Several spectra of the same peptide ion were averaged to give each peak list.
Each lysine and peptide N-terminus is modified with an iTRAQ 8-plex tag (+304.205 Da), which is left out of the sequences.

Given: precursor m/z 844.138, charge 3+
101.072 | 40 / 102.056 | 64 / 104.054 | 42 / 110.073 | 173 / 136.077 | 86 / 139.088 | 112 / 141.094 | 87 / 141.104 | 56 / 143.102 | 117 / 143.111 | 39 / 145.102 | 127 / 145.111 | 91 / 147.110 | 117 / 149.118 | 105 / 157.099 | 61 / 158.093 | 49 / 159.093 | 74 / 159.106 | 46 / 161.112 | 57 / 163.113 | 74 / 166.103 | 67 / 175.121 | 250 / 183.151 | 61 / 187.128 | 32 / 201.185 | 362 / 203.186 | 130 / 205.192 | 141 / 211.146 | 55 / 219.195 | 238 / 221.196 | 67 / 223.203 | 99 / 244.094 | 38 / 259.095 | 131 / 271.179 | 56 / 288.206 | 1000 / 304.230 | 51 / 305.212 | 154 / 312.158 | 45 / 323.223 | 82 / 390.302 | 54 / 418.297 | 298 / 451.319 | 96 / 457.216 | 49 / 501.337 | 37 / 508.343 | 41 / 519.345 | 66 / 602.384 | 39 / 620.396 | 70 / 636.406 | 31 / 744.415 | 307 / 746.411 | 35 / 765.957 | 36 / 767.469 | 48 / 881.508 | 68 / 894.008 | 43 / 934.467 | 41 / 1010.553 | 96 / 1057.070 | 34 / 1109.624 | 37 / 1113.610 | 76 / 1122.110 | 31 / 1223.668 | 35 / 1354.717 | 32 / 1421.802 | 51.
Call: LTTFNEVNMKPIMDLR
Certainty: 0.99
Mods: only the fixed ones | Formula: C98[13C]14H188N28[15N]2O31S2 | Calculated monoisotopic mass: 2529.3909 Da | Explained intensity: 50% | Bonds covered: 12 of 15 | Order not shown by the fragments: P11-D14
Ions assigned: immonium E = 102.056; immonium M = 104.054; y1-NH3 = 158.093; y1 = 175.121; int. PI-CO = 183.151; int. PI = 211.146; int. NE = 244.094; y2-NH3 = 271.179; y2 = 288.206; intact tag = 305.212; a1 = 390.302; b1 = 418.297; int. PIMD = 457.216; b2-H2O = 501.337; b2 = 519.345; b3-H2O = 602.384; b3 = 620.396; y6 = 744.415; b4 = 767.469; b5 = 881.508; b10++ = 894.008; b6 = 1010.553; y15++ = 1057.070; b7 = 1109.624; b14-NH3++ = 1113.610; b14++ = 1122.110; b8 = 1223.668; b9 = 1354.717; y9 = 1421.802

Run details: The sample is from Escherichia coli. Acquired with HCD fragmentation.